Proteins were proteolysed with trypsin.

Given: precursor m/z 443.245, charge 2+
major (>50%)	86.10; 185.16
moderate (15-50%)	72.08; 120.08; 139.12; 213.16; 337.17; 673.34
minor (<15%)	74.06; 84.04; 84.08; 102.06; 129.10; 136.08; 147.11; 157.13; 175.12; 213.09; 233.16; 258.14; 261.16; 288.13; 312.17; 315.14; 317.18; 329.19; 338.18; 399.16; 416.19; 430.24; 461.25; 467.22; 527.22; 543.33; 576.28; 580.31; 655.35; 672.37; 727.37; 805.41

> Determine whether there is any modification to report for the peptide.
None to report.

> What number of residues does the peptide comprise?
7 amino acid residues.

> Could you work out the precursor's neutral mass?
Mass (neutral) 884.475 Da, computed as (m/z − 1.00728) × 2.

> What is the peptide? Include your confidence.
VIPDWQK
Conf.: almost certain, 98%
Lower-ranked matches: none close

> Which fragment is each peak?
72.08: immonium V, 84.04: immonium Q-NH3, 84.08: immonium K-NH3, 86.10: immonium L/I, 129.10: y1-H2O, 147.11: y1, 185.16: a2, 213.09: int PD, 213.16: b2, 258.14: y2-NH3, 315.14: int WQ, 337.17: y5²⁺, 399.16: int PDW, 461.25: y3, 527.22: int PDWQ, 576.28: y4
Apparently also in the isolation window: VIELTPGR (2+, m/z 442.76): 175.12: y1, 329.19: y3, 430.24: y4, 543.33: y5, 672.37: y6